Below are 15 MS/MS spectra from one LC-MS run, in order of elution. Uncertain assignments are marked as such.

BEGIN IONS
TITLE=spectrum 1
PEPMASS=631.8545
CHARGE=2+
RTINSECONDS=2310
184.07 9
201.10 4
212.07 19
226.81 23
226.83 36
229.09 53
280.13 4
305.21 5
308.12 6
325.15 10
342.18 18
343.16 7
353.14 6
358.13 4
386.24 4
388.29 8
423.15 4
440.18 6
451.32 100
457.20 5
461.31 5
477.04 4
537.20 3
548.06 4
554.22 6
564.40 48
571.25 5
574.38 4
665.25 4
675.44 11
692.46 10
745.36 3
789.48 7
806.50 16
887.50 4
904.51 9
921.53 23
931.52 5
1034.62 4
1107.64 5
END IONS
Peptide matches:
1. NNIDNQIK[TMTpro] [99%]
Assignments: 201.10 -> a2, 212.07 -> b2-17, 229.09 -> b2, 305.21 -> cleaved tag, 325.15 -> b3-17, 342.18 -> b3, 343.16 -> NID internal, 358.13 -> DNQ internal, 440.18 -> b4-17, 451.32 -> y1, 457.20 -> b4, 554.22 -> b5-17, 564.40 -> y2, 571.25 -> b5, 675.44 -> y3-17, 692.46 -> y3, 789.48 -> y4-17, 806.50 -> y4, 904.51 -> y5-17, 921.53 -> y5, 1034.62 -> y6

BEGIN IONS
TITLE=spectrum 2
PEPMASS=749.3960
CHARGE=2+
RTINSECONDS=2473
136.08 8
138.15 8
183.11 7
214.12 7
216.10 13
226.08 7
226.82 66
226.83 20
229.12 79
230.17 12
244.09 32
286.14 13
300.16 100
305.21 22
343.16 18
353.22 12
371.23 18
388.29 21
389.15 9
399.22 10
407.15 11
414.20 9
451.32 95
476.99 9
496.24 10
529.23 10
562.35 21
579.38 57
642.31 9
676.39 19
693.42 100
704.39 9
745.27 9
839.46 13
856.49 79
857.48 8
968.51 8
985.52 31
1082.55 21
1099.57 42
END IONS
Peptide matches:
1. IDAVNEYNQK[TMTpro] [99%]
Assignments: 136.08 -> imm(Y), 214.12 -> VN internal, 216.10 -> NE-28 internal, 226.08 -> NE-18 internal, 229.12 -> b2, 244.09 -> NE internal, 286.14 -> DAV internal, 300.16 -> b3, 305.21 -> cleaved tag, 343.16 -> VNE internal, 371.23 -> a4, 389.15 -> NEY-18 internal, 399.22 -> b4, 407.15 -> NEY internal, 414.20 -> AVNE internal, 451.32 -> y1, 496.24 -> b5-17, 562.35 -> y2-17, 579.38 -> y2, 642.31 -> b6, 676.39 -> y3-17, 693.42 -> y3, 839.46 -> y4-17, 856.49 -> y4, 968.51 -> y5-17, 985.52 -> y5, 1082.55 -> y6-17, 1099.57 -> y6

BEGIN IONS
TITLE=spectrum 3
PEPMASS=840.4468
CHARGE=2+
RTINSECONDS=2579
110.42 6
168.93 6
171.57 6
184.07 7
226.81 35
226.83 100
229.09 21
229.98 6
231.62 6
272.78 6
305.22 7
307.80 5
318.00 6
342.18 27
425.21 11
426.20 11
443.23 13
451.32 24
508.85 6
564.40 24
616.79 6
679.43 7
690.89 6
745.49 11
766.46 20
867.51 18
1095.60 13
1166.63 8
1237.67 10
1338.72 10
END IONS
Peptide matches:
1. NNLTAANNTSDLK[TMTpro] [99%]
Assignments: 229.09 -> b2, 305.22 -> cleaved tag, 342.18 -> b3, 425.21 -> b4-18, 426.20 -> b4-17, 443.23 -> b4, 451.32 -> y1, 564.40 -> y2, 679.43 -> y3, 766.46 -> y4, 867.51 -> y5, 1095.60 -> y7, 1166.63 -> y8, 1237.67 -> y9, 1338.72 -> y10

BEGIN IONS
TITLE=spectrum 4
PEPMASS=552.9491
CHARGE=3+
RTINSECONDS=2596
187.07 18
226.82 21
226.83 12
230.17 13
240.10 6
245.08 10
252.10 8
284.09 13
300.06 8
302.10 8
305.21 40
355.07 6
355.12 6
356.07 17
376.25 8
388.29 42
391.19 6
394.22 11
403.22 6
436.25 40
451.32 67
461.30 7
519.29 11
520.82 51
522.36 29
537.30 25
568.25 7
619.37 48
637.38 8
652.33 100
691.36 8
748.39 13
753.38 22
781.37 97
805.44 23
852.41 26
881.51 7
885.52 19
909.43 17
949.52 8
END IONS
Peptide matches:
1. [TMTpro]-MTDEAGED[Dehydrated]AK[TMTpro] [75%]
2. [TMTpro]-MTDEAGE[Dehydrated]DAK[TMTpro] [15%]
Assignments under the best match: 187.07 -> GE internal, 245.08 -> DE internal, 284.09 -> GED[Dehydrated] internal, 305.21 -> cleaved tag, 355.12 -> AGED[Dehydrated] internal, 394.22 -> y5-18^2, 403.22 -> y5^2, 436.25 -> b1, 451.32 -> y1, 519.29 -> b2-18, 522.36 -> y2, 537.30 -> b2, 619.37 -> y3, 652.33 -> b3, 753.38 -> a4, 781.37 -> b4, 805.44 -> y5, 852.41 -> b5, 909.43 -> b6

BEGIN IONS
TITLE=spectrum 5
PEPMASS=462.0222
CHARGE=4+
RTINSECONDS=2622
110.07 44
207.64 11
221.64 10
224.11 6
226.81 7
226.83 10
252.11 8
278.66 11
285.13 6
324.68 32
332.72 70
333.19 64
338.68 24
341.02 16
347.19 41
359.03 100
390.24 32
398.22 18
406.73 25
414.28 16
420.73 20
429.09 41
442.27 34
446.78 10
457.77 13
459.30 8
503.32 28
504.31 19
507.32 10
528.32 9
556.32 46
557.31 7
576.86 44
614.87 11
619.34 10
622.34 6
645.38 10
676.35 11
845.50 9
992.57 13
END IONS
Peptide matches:
1. [TMTpro]-HNHFLLN[Deamidated]GK[TMTpro]R [99%]
Assignments: 110.07 -> imm(H), 221.64 -> b1^2, 224.11 -> NH-28 internal, 252.11 -> NH internal, 278.66 -> b2^2, 285.13 -> HF internal, 332.72 -> y3^2, 338.68 -> b3-17^2, 347.19 -> b3^2, 390.24 -> y4^2, 398.22 -> HFL internal, 414.28 -> a1, 420.73 -> b4^2, 442.27 -> b1, 446.78 -> y5^2, 457.77 -> parent-17^4, 503.32 -> y6^2, 528.32 -> a2, 556.32 -> b2, 576.86 -> y7^2, 645.38 -> y8^2, 676.35 -> b3-17

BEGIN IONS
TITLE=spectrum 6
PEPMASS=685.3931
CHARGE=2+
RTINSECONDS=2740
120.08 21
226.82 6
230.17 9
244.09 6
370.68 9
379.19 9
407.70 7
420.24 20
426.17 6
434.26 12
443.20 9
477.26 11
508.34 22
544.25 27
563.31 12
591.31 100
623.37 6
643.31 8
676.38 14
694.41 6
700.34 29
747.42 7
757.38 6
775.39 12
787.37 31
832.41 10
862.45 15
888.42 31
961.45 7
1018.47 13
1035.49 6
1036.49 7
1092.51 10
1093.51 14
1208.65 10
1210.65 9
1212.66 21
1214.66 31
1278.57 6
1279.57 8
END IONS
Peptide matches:
1. [TMTpro]-ELEAN[Deamidated]GK[TMTpro] [65%]
Assignments: 434.26 -> b1, 508.34 -> y2, 623.37 -> y3, 676.38 -> b3, 694.41 -> y4, 747.42 -> b4, 862.45 -> b5

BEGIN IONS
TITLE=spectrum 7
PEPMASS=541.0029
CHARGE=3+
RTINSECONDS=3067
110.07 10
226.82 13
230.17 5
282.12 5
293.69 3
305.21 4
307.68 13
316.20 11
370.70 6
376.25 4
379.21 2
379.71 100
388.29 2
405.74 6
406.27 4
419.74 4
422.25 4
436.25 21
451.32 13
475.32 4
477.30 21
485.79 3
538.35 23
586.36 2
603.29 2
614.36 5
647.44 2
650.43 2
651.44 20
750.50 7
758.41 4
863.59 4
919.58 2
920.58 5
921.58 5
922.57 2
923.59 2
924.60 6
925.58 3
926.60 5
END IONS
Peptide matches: unidentified

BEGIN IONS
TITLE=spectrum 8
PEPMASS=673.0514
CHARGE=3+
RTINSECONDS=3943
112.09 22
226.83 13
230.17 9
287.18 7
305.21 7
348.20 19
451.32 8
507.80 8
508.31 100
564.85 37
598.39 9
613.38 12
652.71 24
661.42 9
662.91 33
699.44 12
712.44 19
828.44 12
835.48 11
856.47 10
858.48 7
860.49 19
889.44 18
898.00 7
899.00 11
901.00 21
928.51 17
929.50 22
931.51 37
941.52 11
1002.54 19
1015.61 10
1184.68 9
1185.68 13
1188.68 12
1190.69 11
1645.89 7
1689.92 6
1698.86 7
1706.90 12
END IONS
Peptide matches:
1. [TMTpro]-VSLGVEYQHTFK[TMTpro] as its M+1 isotope [65%]
Assignments: 305.21 -> cleaved tag, 451.32 -> y1, 598.39 -> y2, 661.42 -> b4, 699.44 -> y3

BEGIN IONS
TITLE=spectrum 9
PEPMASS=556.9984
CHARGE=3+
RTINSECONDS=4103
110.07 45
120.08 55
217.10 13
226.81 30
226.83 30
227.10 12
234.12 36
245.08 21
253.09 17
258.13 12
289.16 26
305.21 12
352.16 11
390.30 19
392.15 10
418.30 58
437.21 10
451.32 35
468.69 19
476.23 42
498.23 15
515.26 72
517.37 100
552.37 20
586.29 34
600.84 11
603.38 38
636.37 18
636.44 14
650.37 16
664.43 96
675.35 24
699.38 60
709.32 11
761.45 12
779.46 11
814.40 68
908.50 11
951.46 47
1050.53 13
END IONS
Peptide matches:
1. [TMTpro]-IVFPEGTS[Dehydrated]TK[TMTpro] [55%]
2. [TMTpro]-IVFPEGT[Dehydrated]STK[TMTpro] [30%]
Assignments under the best match: 120.08 -> imm(F), 305.21 -> cleaved tag, 390.30 -> a1, 418.30 -> b1, 451.32 -> y1, 517.37 -> b2, 552.37 -> y2, 603.38 -> y3-18, 636.44 -> a3, 664.43 -> b3, 761.45 -> y5-18, 779.46 -> y5, 908.50 -> y6

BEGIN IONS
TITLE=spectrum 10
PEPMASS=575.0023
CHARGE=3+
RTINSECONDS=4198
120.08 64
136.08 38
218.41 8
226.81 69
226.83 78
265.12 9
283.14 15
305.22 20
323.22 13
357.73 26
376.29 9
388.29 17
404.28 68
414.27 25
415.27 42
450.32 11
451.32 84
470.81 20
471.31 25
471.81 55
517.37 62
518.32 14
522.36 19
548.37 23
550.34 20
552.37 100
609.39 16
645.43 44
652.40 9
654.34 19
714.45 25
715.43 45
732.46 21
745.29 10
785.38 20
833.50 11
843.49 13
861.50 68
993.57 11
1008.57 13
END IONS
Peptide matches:
1. [TMTpro]-VLQSEFYTK[TMTpro] [99%]
Assignments: 120.08 -> imm(F), 136.08 -> imm(Y), 265.12 -> YT internal, 305.22 -> cleaved tag, 376.29 -> a1, 404.28 -> b1, 451.32 -> y1, 517.37 -> b2, 552.37 -> y2, 645.43 -> b3, 714.45 -> b4-18, 715.43 -> y3, 732.46 -> b4, 833.50 -> a5, 843.49 -> b5-18, 861.50 -> b5, 1008.57 -> b6

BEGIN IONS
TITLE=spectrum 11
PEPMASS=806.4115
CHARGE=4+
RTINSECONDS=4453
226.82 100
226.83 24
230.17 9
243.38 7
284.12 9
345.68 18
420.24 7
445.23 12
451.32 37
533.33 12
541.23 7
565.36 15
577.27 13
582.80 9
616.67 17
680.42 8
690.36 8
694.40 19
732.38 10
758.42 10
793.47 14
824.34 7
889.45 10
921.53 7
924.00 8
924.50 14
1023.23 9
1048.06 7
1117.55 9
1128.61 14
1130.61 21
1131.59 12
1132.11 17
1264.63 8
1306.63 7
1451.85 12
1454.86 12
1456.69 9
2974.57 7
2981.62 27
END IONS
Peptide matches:
1. HGGPEVLQAVEFTPADPAENEIQVENK[TMTpro] [90%]
Assignments: 284.12 -> GPE internal, 345.68 -> b7^2, 445.23 -> b9^2, 451.32 -> y1, 541.23 -> PAENE internal, 565.36 -> y2, 577.27 -> b6, 690.36 -> b7, 694.40 -> y3, 793.47 -> y4, 889.45 -> b9, 921.53 -> y5, 1117.55 -> b11, 1264.63 -> b12

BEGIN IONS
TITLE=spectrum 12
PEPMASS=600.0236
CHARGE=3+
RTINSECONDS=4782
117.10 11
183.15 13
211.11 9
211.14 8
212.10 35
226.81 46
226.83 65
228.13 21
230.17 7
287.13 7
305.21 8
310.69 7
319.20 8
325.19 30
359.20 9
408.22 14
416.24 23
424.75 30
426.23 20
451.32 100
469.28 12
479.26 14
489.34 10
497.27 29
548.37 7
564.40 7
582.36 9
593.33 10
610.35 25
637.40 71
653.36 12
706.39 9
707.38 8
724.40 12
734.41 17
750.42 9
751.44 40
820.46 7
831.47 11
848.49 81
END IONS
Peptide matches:
1. VQPINTALIPNWK[TMTpro] [99%]
Assignments: 183.15 -> PI-28 internal, 211.11 -> b2-17, 211.14 -> PI internal, 212.10 -> PN internal, 228.13 -> b2, 287.13 -> NTA internal, 305.21 -> cleaved tag, 310.69 -> y2-17^2, 319.20 -> y2^2, 325.19 -> b3, 416.24 -> y4-17^2, 424.75 -> y4^2, 426.23 -> PINT internal, 451.32 -> y1, 497.27 -> PINTA internal, 610.35 -> PINTAL internal, 637.40 -> y2, 653.36 -> b6, 706.39 -> b7-18, 707.38 -> b7-17, 724.40 -> b7, 734.41 -> y3-17, 751.44 -> y3, 831.47 -> y4-17, 848.49 -> y4

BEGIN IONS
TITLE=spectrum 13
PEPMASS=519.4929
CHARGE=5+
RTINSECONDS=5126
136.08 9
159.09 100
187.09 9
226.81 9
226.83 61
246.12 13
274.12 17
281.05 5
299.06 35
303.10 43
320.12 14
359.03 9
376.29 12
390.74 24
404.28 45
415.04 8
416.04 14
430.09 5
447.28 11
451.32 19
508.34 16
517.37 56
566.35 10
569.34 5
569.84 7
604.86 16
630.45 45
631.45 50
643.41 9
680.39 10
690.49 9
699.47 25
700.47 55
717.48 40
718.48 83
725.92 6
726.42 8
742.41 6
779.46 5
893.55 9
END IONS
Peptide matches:
1. [TMTpro]-QPLHIPFAIELYDNEGK[TMTpro] as its M+1 isotope [90%]
Assignments: 136.08 -> imm(Y), 390.74 -> b4^2, 447.28 -> b5^2, 451.32 -> y1, 508.34 -> y2, 569.34 -> b7^2, 569.84 -> b7^2 iso1, 604.86 -> b8^2, 643.41 -> b3, 725.92 -> b10^2, 726.42 -> b10^2 iso1, 893.55 -> b5

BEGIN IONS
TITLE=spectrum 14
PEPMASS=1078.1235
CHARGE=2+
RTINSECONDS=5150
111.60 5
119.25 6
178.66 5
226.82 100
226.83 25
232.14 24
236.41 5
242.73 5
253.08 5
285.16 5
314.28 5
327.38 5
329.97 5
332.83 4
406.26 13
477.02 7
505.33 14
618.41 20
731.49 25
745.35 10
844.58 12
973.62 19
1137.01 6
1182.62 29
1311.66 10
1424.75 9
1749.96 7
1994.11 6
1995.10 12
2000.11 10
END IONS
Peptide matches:
1. [TMTpro]-TVLILEPGALVNNVAN[Deamidated]GR [85%]
Assignments: 232.14 -> y2, 285.16 -> NVA internal, 406.26 -> b1, 505.33 -> b2, 618.41 -> b3, 731.49 -> b4, 745.35 -> y7, 844.58 -> b5, 973.62 -> b6, 1182.62 -> y12, 1311.66 -> y13, 1424.75 -> y14, 1749.96 -> y17

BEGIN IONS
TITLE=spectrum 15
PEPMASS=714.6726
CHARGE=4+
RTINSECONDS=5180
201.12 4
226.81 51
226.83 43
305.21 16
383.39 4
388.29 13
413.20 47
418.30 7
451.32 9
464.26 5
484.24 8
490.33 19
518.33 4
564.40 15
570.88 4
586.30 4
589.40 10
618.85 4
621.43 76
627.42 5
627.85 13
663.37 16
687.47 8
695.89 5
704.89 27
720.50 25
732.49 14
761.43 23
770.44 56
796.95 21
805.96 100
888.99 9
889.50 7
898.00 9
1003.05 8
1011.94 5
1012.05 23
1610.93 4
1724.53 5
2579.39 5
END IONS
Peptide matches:
1. [TMTpro]-W[Oxidation]K[TMTpro]EGEATLAPSLDLVGK[TMTpro]I [70%]
Assignments: 201.12 -> SL internal, 305.21 -> cleaved tag, 413.20 -> PSLD internal, 490.33 -> GK[TMTpro] internal, 564.40 -> y2, 589.40 -> VGK[TMTpro] internal, 618.85 -> b5-18^2, 621.43 -> y3, 627.85 -> b5^2, 663.37 -> b6^2, 704.89 -> b7-18^2, 720.50 -> y4, 761.43 -> b8-18^2, 770.44 -> b8^2, 796.95 -> b9-18^2, 805.96 -> b9^2, 888.99 -> b11-18^2, 898.00 -> b11^2, 1003.05 -> b13-18^2, 1012.05 -> b13^2

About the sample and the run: The digesting enzyme was trypsin. Recorded on Orbitrap Fusion Lumos.